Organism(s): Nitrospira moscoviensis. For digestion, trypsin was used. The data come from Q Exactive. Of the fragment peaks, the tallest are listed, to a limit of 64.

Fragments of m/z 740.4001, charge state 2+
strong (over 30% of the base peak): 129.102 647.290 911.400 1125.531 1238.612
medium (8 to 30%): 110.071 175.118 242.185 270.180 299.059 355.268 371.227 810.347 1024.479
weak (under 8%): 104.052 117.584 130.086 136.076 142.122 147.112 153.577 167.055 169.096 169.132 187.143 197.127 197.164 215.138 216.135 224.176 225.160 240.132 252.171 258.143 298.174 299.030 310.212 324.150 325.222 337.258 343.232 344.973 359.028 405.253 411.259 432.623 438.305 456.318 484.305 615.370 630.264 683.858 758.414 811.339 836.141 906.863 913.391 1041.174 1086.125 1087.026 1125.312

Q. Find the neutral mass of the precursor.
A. Result 1478.786 Da; calc: (m/z − 1.00728) × 2.

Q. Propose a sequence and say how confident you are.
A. IKLTLTYPASC[+57.0215]GR 0.99

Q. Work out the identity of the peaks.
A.
ion	m/z
immonium Y	136.076
int. PA	169.096
y(1)	175.118
int. LT-CO	187.143
int. LT-H2O	197.127
int. LT	215.138
b(2)-H2O	224.176
b(2)-NH3	225.160
b(2)	242.185
y(6) 2+	324.150
int. KLT-H2O	325.222
b(3)-H2O	337.258
int. KLT	343.232
b(3)	355.268
b(4)-H2O	438.305
b(4)	456.318
y(6)-NH3	630.264
y(6)	647.290
y(12) 2+	683.858
y(7)	810.347
y(8)	911.400
y(9)	1024.479
y(10)	1125.531
y(11)	1238.612

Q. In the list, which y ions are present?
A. y1, y6, y7, y8, y9, y10, y11 and y12.

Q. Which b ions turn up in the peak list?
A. b2, b3 and b4.

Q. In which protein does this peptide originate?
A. Peroxiredoxin (bcp3, A0A0K2GCR5), residues 133 to 145.

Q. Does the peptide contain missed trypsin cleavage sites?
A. The sequence shows 1: after K2.